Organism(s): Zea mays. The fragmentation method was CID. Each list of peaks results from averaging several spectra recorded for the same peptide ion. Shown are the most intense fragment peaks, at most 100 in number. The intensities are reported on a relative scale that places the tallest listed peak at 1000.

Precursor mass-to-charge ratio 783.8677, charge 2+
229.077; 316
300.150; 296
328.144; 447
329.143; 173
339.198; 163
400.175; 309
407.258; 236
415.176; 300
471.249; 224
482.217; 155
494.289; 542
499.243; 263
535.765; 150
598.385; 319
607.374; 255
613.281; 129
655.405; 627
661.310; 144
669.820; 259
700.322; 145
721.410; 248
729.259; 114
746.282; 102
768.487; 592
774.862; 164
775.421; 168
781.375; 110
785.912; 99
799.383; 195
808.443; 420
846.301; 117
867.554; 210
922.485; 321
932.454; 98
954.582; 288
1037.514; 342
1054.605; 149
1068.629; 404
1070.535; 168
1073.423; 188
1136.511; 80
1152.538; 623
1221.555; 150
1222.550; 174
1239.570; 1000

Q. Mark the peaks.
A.
b2 229.077
a3 300.150
b3 328.144
b3+i 329.143
y3 407.258
b4 415.176
y4 494.289
y5 607.374
y12-NH3^2 661.310
y12^2 669.820
y6 721.410
precursor-H2O^2 774.862
y7 808.443
b8 846.301
y8 922.485
y9 1037.514
b10 1073.423
y10 1152.538
y11-H2O 1221.555
y11-NH3 1222.550
y11 1239.570

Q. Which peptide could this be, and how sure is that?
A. [Acetyl]-GEVSDDNSNLSFLK (0.99)

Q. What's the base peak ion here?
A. m/z 1239.570: y11, the last 11 residues (SDDNSNLSFLK), charge 1+.

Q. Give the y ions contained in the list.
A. y3, y4, y5, y6, y7, y8, y9, y10, y11 and y12.

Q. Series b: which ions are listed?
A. b2, b3, b4, b8 and b10.